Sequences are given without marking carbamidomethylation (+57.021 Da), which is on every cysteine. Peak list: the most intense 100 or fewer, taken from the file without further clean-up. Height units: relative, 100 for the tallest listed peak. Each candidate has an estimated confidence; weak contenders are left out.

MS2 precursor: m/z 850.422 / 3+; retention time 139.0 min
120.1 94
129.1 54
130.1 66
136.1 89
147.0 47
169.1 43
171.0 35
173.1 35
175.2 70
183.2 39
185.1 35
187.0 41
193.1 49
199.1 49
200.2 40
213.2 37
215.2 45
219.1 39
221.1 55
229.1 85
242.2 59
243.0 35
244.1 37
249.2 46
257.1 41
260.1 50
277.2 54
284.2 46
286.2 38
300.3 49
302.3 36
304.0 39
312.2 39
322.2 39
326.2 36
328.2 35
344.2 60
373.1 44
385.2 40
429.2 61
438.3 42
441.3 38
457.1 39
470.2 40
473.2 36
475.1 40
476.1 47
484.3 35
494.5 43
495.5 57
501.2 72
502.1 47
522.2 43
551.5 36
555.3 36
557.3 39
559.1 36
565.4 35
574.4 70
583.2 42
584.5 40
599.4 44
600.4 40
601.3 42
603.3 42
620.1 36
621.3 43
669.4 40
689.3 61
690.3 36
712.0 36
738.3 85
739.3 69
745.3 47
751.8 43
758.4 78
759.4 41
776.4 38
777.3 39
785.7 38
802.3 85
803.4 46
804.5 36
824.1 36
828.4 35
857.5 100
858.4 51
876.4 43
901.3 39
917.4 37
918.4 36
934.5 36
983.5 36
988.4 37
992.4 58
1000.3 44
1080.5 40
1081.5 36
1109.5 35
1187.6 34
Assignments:
- 120.1: imm(F)
- 175.2: y1
- 229.1: a2
- 257.1: b2
- 344.2: b3
- 475.1: b4
- 501.2: y4
- 574.4: b5
- 689.3: b6
- 690.3: b6 13C
- 745.3: y6
- 776.4: b7
- 802.3: y7
- 803.4: y7 13C
- 917.4: y8
- 988.4: b9 or y18(2+)
Match: (+26.02)-VMSMVDSVLLVVDAFDGPM(+15.99)PQTR
ID confidence: 90%
Cleavages seen: 11 of 22
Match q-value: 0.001
Order not shown by the fragments: V1-M2, V8-F15, P18-M19, P20-T22

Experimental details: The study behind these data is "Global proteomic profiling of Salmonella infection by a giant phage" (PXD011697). Sample origin: Salmonella phage SPN3US. Protease: trypsin. Instrument | Orbitrap Fusion Lumos. The fragment scans are low resolution (about ±0.5 m/z).